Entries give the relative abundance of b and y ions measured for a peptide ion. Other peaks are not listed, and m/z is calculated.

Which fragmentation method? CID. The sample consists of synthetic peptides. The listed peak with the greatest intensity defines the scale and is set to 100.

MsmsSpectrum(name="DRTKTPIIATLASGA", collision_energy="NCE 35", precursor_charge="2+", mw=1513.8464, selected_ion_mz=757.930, masses=[234.108, 272.135, 305.146, 373.183, 418.230, 463.277, 498.795, 501.278, 519.277, 549.319, 590.314, 602.326, 605.861, 622.366, 641.380, 684.896, 700.417, 703.398, 713.407, 812.462, 816.483, 913.535, 925.547, 996.584, 1014.583, 1097.631, 1142.678, 1210.715, 1243.726, 1281.753, 1368.785, 1399.827], heights=[1.9, 3.3, 4.9, 4.4, 4.3, 5.2, 11.5, 12.3, 10.4, 13.0, 15.0, 16.0, 20.8, 5.1, 41.5, 26.1, 63.4, 23.2, 100.0, 26.1, 4.2, 17.7, 51.5, 39.4, 4.7, 12.4, 1.1, 10.3, 2.5, 4.2, 0.8, 0.2], ann=["y3", "b2", "y4", "b3", "y5", "b8++", "b9++", "b4", "y6", "b10++", "y7", "b5", "b11++", "y13++", "b12++", "b13++", "y14++", "y8", "b14++", "b7", "y9", "y10", "b8", "b9", "y11", "b10", "y12", "b11", "y13", "b12", "b13", "y14"])

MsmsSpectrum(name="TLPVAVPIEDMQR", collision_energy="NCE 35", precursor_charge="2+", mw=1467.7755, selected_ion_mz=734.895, masses=[215.139, 303.178, 312.192, 396.189, 411.260, 434.218, 482.297, 494.250, 529.769, 549.245, 579.303, 581.366, 627.829, 678.288, 678.419, 684.371, 791.372, 791.503, 888.424, 920.545, 987.493, 1035.572, 1058.530, 1157.598, 1166.613, 1254.651, 1294.671, 1367.735], heights=[0.5, 0.5, 0.7, 0.2, 2.3, 1.1, 6.6, 1.0, 0.9, 1.8, 0.5, 35.4, 100.0, 4.8, 4.8, 2.7, 1.8, 1.8, 92.2, 1.4, 16.0, 1.5, 10.0, 1.7, 0.8, 4.4, 1.5, 0.1], ann=["b2", "y2", "b3", "y6++", "b4", "y3", "b5", "y8++", "y9++", "y4", "y10++", "b6", "y11++", "y5", "b7", "y12++", "y6", "b8", "y7", "b9", "y8", "b10", "y9", "y10", "b11", "y11", "b12", "y12"])

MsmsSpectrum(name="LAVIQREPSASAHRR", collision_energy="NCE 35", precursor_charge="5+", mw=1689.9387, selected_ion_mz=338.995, masses=[111.078, 166.114, 175.119, 180.444, 185.128, 209.454, 233.133, 234.643, 262.144, 270.162, 284.197, 294.495, 331.220, 337.509, 341.224, 389.543, 392.712, 397.281, 405.745, 432.229, 441.239, 454.249, 454.272, 468.279, 469.924, 497.788, 502.946, 505.760, 506.283, 525.340, 526.625, 533.306, 539.316, 576.822, 583.810, 612.341, 626.348, 647.840, 681.441, 697.385, 810.483, 881.470, 907.536], heights=[0.1, 0.3, 6.2, 0.2, 100.0, 10.7, 13.5, 3.3, 0.8, 12.6, 12.0, 4.3, 0.7, 0.1, 4.6, 40.3, 10.1, 15.3, 37.3, 53.4, 6.1, 9.8, 9.8, 1.5, 7.5, 26.5, 0.3, 1.0, 1.0, 1.9, 0.5, 2.7, 0.2, 0.2, 0.1, 0.1, 2.8, 0.1, 0.3, 0.8, 0.1, 0.1, 0.1], ann=["y2+++", "y2++", "y1", "y4+++", "b2", "y5+++", "y6+++", "y3++", "y7+++", "y4++", "b3", "y8+++", "y2", "y9+++", "b6++", "y10+++", "y7++", "b4", "b7++", "y11+++", "y8++", "b13+++", "b8++", "y3", "y12+++", "b9++", "y13+++", "y9++", "b14+++", "b5", "y14+++", "b10++", "y4", "b11++", "y10++", "b12++", "y5", "y11++", "b6", "y6", "b7", "y8", "b8"])

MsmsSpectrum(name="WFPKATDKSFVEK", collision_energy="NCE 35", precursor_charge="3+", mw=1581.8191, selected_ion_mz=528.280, masses=[147.113, 188.116, 276.155, 280.155, 305.166, 315.674, 334.155, 366.197, 369.213, 375.224, 426.727, 431.208, 477.251, 522.292, 531.274, 559.303, 576.817, 604.809, 609.324, 625.343, 630.340, 654.343, 698.877, 718.864, 731.388, 737.419, 846.414, 852.446, 953.494, 974.509, 1024.531, 1061.542, 1152.626], heights=[0.1, 0.1, 0.8, 0.1, 2.0, 0.1, 8.8, 0.1, 4.0, 1.0, 0.5, 0.3, 0.9, 1.2, 0.1, 0.3, 2.5, 0.9, 6.2, 100.0, 0.6, 1.3, 7.6, 6.8, 0.4, 2.4, 1.5, 0.5, 0.6, 0.9, 2.3, 0.1, 0.1], ann=["y1", "y3++", "y2", "b4++", "y5++", "b5++", "b2", "b6++", "y6++", "y3", "y7++", "b3", "y8++", "y4", "b9++", "b4", "y10++", "b10++", "y5", "y11++", "b5", "b11++", "y12++", "b12++", "b6", "y6", "b7", "y7", "y8", "b8", "y9", "b9", "y10"])

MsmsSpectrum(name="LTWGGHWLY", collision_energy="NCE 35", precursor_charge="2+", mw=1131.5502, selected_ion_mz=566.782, masses=[182.081, 215.139, 295.165, 338.166, 401.218, 419.703, 458.240, 459.716, 476.245, 481.245, 510.240, 515.261, 618.303, 652.320, 675.325, 732.346, 838.399, 918.426, 951.484, 1019.473], heights=[17.3, 17.5, 5.0, 0.8, 1.4, 1.1, 5.5, 100.0, 20.3, 2.9, 10.1, 2.2, 1.3, 3.3, 8.1, 31.4, 8.4, 67.9, 53.8, 4.4], ann=["y1", "b2", "y2", "y5++", "b3", "b7++", "b4", "y7++", "b8++", "y3", "y8++", "b5", "y4", "b6", "y5", "y6", "b7", "y7", "b8", "y8"])

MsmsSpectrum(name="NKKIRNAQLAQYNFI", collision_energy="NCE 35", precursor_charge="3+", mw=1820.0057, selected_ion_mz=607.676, masses=[186.124, 243.145, 279.170, 371.240, 377.738, 393.213, 413.256, 477.286, 484.324, 533.828, 556.277, 569.346, 633.375, 640.425, 669.352, 684.335, 714.907, 754.468, 755.372, 771.929, 789.941, 825.505, 845.463, 868.456, 953.564, 996.515, 1066.648, 1067.552, 1137.685, 1428.807], heights=[0.1, 0.6, 6.7, 0.4, 0.4, 1.0, 0.3, 2.9, 1.0, 3.4, 1.9, 4.5, 20.3, 0.2, 0.3, 1.5, 15.7, 0.9, 1.4, 100.0, 1.6, 0.2, 48.1, 0.7, 0.5, 0.1, 0.1, 0.1, 0.1, 0.1], ann=["b3++", "b2", "y2", "b3", "b6++", "y3", "b7++", "b8++", "b4", "b9++", "y4", "b10++", "b11++", "b5", "y11++", "y5", "b12++", "b6", "y6", "b13++", "y13++", "b7", "b14++", "y7", "b8", "y8", "b9", "y9", "b10", "b12"])

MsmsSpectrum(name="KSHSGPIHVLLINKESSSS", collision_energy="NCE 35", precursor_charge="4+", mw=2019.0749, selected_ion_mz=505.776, masses=[147.413, 177.100, 193.082, 216.134, 249.127, 280.114, 282.152, 297.653, 315.175, 352.870, 353.193, 354.195, 367.146, 369.667, 390.565, 422.725, 426.209, 428.259, 440.225, 466.273, 472.259, 476.268, 482.751, 496.189, 497.247, 508.619, 527.626, 528.801, 539.293, 551.986, 556.637, 580.997, 585.343, 588.827, 594.299, 602.323, 624.284, 631.334, 639.018, 641.885, 657.357, 698.907, 707.383, 738.326, 762.425, 762.954, 827.475, 834.452, 844.442, 851.411, 870.991, 902.981, 914.507, 943.511, 946.497, 958.023, 964.495, 1056.595, 1077.579], heights=[0.1, 0.1, 0.8, 0.1, 0.1, 0.3, 0.1, 0.1, 0.5, 3.0, 3.0, 0.6, 0.3, 0.8, 4.3, 1.5, 1.6, 3.0, 2.0, 3.5, 3.3, 0.8, 2.1, 0.5, 100.0, 0.1, 0.7, 4.1, 0.5, 1.0, 0.3, 4.1, 12.6, 1.0, 0.6, 0.7, 3.6, 1.4, 18.5, 3.1, 0.4, 1.3, 1.0, 4.3, 0.3, 0.3, 0.4, 0.2, 0.1, 1.0, 0.4, 0.1, 0.3, 0.1, 0.1, 0.1, 0.6, 0.1, 0.1], ann=["b4+++", "b3++", "y2", "b2", "b5++", "y3", "b8+++", "b6++", "b9+++", "b10+++", "b3", "b7++", "y4", "y7++", "b11+++", "b8++", "y8++", "b12+++", "b4", "b13+++", "b9++", "y13+++", "y9++", "y5", "b5", "y14+++", "y15+++", "b10++", "y10++", "b15+++", "y16+++", "b16+++", "b11++", "y11++", "b6", "y17+++", "y6", "y18+++", "b18+++", "b12++", "y12++", "b13++", "b7", "y7", "y14++", "b14++", "b15++", "y16++", "b8", "y8", "b16++", "y17++", "b17++", "b9", "y18++", "b18++", "y9", "b10", "y10"])

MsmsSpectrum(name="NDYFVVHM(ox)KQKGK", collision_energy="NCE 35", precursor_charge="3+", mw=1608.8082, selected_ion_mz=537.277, masses=[204.134, 230.077, 294.695, 332.229, 368.213, 393.140, 436.742, 438.206, 460.288, 486.276, 511.724, 535.811, 540.209, 575.771, 588.383, 609.345, 639.277, 690.876, 703.848, 732.359, 735.418, 738.346, 748.390, 872.477, 875.405, 971.545, 1022.440, 1070.614, 1150.535], heights=[2.1, 15.9, 0.3, 0.8, 6.7, 24.2, 8.7, 0.8, 1.6, 14.1, 21.1, 0.2, 0.6, 0.5, 1.0, 57.5, 2.5, 100.0, 3.0, 6.6, 1.6, 2.2, 34.7, 1.0, 2.1, 0.2, 0.1, 0.1, 0.1], ann=["y2", "b2", "y5++", "y3", "y6++", "b3", "y7++", "b7++", "y4", "y8++", "b8++", "y9++", "b4", "b9++", "y5", "y10++", "b5", "y11++", "b11++", "b12++", "y6", "b6", "y12++", "y7", "b7", "y8", "b8", "y9", "b9"])

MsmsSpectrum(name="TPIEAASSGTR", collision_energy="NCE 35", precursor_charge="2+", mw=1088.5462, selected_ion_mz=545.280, masses=[175.119, 199.108, 254.130, 276.167, 289.648, 312.192, 325.167, 333.188, 389.688, 420.220, 441.234, 446.230, 494.757, 507.252, 512.271, 578.289, 583.309, 649.326, 670.341, 757.373, 778.369, 814.394, 891.453, 915.442, 988.506], heights=[1.4, 6.3, 0.7, 1.8, 0.1, 18.9, 0.2, 9.9, 0.2, 16.0, 28.3, 15.8, 72.0, 44.7, 17.7, 57.4, 9.2, 100.0, 2.3, 0.8, 79.6, 0.4, 32.1, 0.8, 1.4], ann=["y1", "b2", "y5++", "y2", "y6++", "b3", "y7++", "y3", "y8++", "y4", "b4", "y9++", "y10++", "y5", "b5", "y6", "b6", "y7", "b7", "b8", "y8", "b9", "y9", "b10", "y10"])

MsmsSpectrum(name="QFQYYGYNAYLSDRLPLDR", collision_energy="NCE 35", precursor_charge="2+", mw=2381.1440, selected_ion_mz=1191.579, masses=[403.230, 404.193, 500.283, 567.256, 613.367, 624.341, 659.859, 716.881, 730.320, 769.468, 787.341, 798.412, 826.923, 884.495, 885.400, 908.455, 941.942, 950.404, 971.527, 989.987, 990.468, 1064.447, 1084.611, 1104.523, 1127.550, 1135.484, 1247.674, 1298.548, 1318.711, 1411.632, 1432.754, 1498.664, 1595.818, 1613.691, 1652.839, 1769.792, 1815.902, 1882.876, 1978.966, 1979.929], heights=[1.8, 7.8, 70.8, 3.5, 49.5, 2.5, 6.2, 9.9, 4.6, 100.0, 3.5, 8.8, 20.6, 9.4, 3.2, 26.1, 0.4, 5.3, 4.4, 38.5, 38.5, 5.4, 6.6, 9.7, 33.9, 13.3, 5.2, 7.4, 5.1, 7.7, 3.0, 1.7, 55.3, 22.6, 1.1, 16.6, 0.8, 19.8, 0.2, 1.5], ann=["y3", "b3", "y4", "b4", "y5", "y10++", "y11++", "y12++", "b5", "y6", "b6", "y13++", "y14++", "y7", "b14++", "y15++", "b15++", "b7", "y8", "y16++", "b16++", "b8", "y9", "b18++", "y18++", "b9", "y10", "b10", "y11", "b11", "y12", "b12", "y13", "b13", "y14", "b14", "y15", "b15", "y16", "b16"])

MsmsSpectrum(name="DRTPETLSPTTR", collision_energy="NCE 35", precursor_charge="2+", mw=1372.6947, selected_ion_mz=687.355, masses=[272.135, 276.167, 373.183, 377.214, 388.219, 407.209, 452.740, 470.236, 474.267, 499.251, 501.267, 551.791, 561.299, 599.278, 600.299, 629.841, 674.383, 700.326, 775.431, 813.410, 900.442, 904.473, 997.495, 1001.526, 1098.543, 1102.574, 1199.590, 1258.675], heights=[2.6, 0.5, 1.8, 0.2, 0.1, 0.2, 0.1, 0.3, 3.4, 0.2, 1.9, 0.8, 4.5, 6.6, 1.4, 100.0, 2.3, 0.7, 11.4, 2.8, 5.9, 1.4, 0.1, 14.3, 1.0, 7.8, 2.0, 0.1], ann=["b2", "y2", "b3", "y3", "y7++", "b7++", "y8++", "b4", "y4", "b9++", "y9++", "y10++", "y5", "b5", "b11++", "y11++", "y6", "b6", "y7", "b7", "b8", "y8", "b9", "y9", "b10", "y10", "b11", "y11"])

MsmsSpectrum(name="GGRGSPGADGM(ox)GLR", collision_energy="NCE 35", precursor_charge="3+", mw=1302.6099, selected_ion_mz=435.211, masses=[136.079, 173.116, 175.119, 208.106, 246.634, 256.632, 271.151, 275.144, 285.143, 288.203, 320.662, 332.658, 345.224, 368.176, 378.175, 406.686, 415.205, 445.213, 480.204, 492.260, 508.714, 512.258, 517.240, 549.281, 565.256, 569.279, 595.291, 640.316, 664.308, 735.345, 755.343, 792.367, 812.365, 889.420], heights=[1.0, 1.4, 19.9, 0.6, 5.4, 12.6, 2.7, 13.6, 10.9, 4.3, 100.0, 44.6, 35.6, 12.1, 70.5, 22.6, 23.5, 11.5, 13.4, 14.7, 3.6, 3.2, 1.7, 37.4, 25.3, 17.9, 4.0, 37.8, 52.1, 3.4, 6.1, 3.0, 1.1, 0.2], ann=["b3++", "y3++", "y1", "b5++", "y4++", "b6++", "b3", "y5++", "b7++", "y2", "b8++", "y6++", "y3", "y7++", "b9++", "b10++", "b5", "y9++", "b11++", "y4", "b12++", "b6", "y11++", "y5", "b13++", "b7", "y12++", "b8", "y6", "y7", "b9", "y8", "b10", "y9"])

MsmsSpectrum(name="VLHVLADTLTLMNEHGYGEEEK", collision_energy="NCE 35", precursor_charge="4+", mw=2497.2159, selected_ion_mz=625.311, masses=[203.103, 213.160, 225.147, 267.624, 276.155, 296.135, 316.807, 317.208, 350.219, 374.721, 405.198, 406.177, 425.245, 441.515, 449.287, 474.707, 479.210, 481.787, 512.893, 532.311, 534.241, 539.228, 550.587, 562.371, 563.299, 582.307, 584.270, 588.853, 591.262, 596.249, 633.408, 636.661, 646.291, 654.373, 655.668, 661.770, 683.986, 698.682, 711.395, 717.009, 718.312, 748.435, 754.325, 762.695, 768.835, 775.916, 784.711, 800.390, 811.347, 844.445, 849.483, 872.956, 875.901, 933.415, 954.488, 962.567, 968.933, 982.999, 1025.475, 1047.520, 1063.615, 1077.448, 1307.739], heights=[0.1, 0.9, 0.2, 0.1, 3.0, 0.7, 0.5, 0.5, 1.5, 1.9, 1.4, 0.4, 5.0, 1.1, 2.1, 2.6, 9.6, 21.4, 17.5, 23.4, 3.0, 2.6, 12.4, 2.7, 7.7, 3.4, 3.6, 9.8, 5.1, 16.6, 2.0, 0.3, 2.0, 1.4, 1.3, 59.8, 0.9, 1.2, 4.9, 1.5, 40.4, 6.5, 1.6, 10.3, 100.0, 2.6, 2.9, 4.4, 2.9, 4.2, 10.9, 1.0, 1.0, 0.8, 0.3, 4.5, 0.2, 0.3, 0.6, 0.9, 1.0, 0.3, 0.1], ann=["y3++", "b2", "b4++", "y4++", "y2", "y5++", "y8+++", "b6++", "b3", "b7++", "y3", "y7++", "b8++", "y11+++", "b4", "y8++", "y12+++", "b9++", "y13+++", "b10++", "y4", "y9++", "y14+++", "b5", "b15+++", "b16+++", "y15+++", "b11++", "y5", "y10++", "b6", "b17+++", "y17+++", "b12++", "b18+++", "y11++", "y18+++", "b19+++", "b13++", "y19+++", "y12++", "b7", "y6", "y20+++", "y13++", "b14++", "b21+++", "y21+++", "y7", "b15++", "b8", "b16++", "y15++", "y16++", "b17++", "b9", "y17++", "b18++", "y18++", "b19++", "b10", "y9", "b12"])